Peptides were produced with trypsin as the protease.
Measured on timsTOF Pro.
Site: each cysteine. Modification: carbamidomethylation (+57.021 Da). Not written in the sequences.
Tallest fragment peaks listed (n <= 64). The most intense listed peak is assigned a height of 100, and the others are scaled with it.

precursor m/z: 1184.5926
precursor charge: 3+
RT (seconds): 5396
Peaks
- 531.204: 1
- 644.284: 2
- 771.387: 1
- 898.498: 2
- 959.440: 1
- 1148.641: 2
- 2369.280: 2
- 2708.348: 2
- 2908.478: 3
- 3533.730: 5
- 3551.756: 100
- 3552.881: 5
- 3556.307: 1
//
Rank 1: TGDADAITVDGEHVYLAGLINYDLHPIIAENNK 60%
Observed mass: 3550.756 Da
Assignments: 3551.756 -> prec+ | 2908.478 -> y26+ | 644.284 -> b7+ | 898.498 -> y8+ | 2708.348 -> y24+ | 1148.641 -> y10+ | 531.204 -> b6+